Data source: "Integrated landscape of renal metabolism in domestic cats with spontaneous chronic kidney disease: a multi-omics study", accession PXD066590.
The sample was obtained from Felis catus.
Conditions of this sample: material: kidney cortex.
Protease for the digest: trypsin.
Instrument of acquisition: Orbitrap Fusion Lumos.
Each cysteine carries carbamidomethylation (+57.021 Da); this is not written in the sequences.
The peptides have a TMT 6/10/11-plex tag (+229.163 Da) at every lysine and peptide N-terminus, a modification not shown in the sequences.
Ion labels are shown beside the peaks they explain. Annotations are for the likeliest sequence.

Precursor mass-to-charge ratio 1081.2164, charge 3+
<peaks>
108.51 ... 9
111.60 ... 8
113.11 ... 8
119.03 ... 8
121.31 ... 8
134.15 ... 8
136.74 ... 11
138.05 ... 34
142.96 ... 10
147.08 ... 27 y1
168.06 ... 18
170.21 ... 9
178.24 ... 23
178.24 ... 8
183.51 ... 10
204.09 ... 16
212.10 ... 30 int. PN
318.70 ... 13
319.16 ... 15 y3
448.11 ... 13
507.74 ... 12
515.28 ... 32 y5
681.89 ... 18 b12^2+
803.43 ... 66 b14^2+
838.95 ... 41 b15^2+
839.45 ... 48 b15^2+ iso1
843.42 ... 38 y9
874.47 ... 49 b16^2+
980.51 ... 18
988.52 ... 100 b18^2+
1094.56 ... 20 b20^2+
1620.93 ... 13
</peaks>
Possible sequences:
#1 ALRPGQPGSTPAQDAALDPDPNPGSSPVTAQ (prob. 90%)
Molecular formula: C135[13C]4H222N39[15N]O49 | Precursor error: +1.8 ppm | Explained intensity: 65% | Bond coverage: 10 of 30 | From protein: 11-beta-hydroxysteroid dehydrogenase type 2 (HSD11B2, A0ABI7W842) | Organism: Felis catus | Precursor neutral mass: 3240.627 Da